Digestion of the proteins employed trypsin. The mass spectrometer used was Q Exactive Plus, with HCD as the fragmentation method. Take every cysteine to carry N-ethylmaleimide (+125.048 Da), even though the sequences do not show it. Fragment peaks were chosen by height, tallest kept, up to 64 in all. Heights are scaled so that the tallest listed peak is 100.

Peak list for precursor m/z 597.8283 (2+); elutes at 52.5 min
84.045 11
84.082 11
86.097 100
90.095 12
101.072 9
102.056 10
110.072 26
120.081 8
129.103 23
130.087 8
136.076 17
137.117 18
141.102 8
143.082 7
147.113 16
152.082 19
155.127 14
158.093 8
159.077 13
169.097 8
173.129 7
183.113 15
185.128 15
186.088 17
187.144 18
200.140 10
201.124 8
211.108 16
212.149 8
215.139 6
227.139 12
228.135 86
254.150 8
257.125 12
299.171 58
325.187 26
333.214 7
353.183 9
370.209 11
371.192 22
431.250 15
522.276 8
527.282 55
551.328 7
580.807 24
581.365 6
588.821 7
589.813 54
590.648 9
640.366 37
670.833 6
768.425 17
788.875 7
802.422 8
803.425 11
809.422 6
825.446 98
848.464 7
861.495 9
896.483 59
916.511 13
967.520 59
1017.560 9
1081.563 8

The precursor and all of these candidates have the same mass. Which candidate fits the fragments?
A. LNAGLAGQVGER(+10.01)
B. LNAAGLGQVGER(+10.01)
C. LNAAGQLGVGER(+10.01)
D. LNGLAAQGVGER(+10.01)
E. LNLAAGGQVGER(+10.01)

Pick C, LNAAGQLGVGER(+10.01).

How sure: 0.99
Peak identities:
86.097,imm L/I
825.446,y(8)+
228.135,b(2)+
896.483,y(9)+
967.520,y(10)+
299.171,b(3)+
527.282,y(5)+
640.366,y(6)+
371.192,y(3)+
186.088,int NA
768.425,y(7)+
211.108,b(2)-NH3+
185.128,y(1)+
257.125,int NAA
84.045,imm E-H2O
370.209,b(4)+
200.140,a(2)+
102.056,imm E
101.072,imm Q
353.183,b(4)-NH3+
1081.563,y(11)+
158.093,int NA-CO
143.082,int AA
588.821,precursor-H2O++